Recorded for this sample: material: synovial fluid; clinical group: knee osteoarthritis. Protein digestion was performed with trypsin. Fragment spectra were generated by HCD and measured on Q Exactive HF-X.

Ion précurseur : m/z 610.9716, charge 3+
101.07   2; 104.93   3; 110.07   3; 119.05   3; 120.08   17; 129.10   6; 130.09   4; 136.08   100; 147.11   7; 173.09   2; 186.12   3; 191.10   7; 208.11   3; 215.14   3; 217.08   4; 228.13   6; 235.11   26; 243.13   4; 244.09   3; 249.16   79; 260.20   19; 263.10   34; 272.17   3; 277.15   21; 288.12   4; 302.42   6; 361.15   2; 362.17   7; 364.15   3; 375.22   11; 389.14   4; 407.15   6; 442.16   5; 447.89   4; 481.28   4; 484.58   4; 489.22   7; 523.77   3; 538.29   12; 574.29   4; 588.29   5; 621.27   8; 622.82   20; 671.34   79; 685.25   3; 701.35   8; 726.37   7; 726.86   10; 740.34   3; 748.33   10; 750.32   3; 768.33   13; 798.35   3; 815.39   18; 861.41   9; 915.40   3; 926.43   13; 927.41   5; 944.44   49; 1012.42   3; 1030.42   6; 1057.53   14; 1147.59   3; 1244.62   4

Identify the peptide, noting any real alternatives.
1) DFVQPPTK(cam)IC(cam)VGC(cam)PR	0.90

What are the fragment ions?
272.17 y2; 489.22 y4; 588.29 y5; 748.33 y6; 861.41 y7; 523.77 y8++; 574.29 y9++; 1244.62 y10; 622.82 y10++; 671.34 y11++; 263.10 b2; 362.17 b3; 726.37 y12-H2O++; 726.86 y12-NH3++; 235.11 a2; 481.28 int. PPTK(cam); 101.07 Q immonium; 120.08 F immonium

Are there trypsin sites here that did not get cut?
The peptide contains none.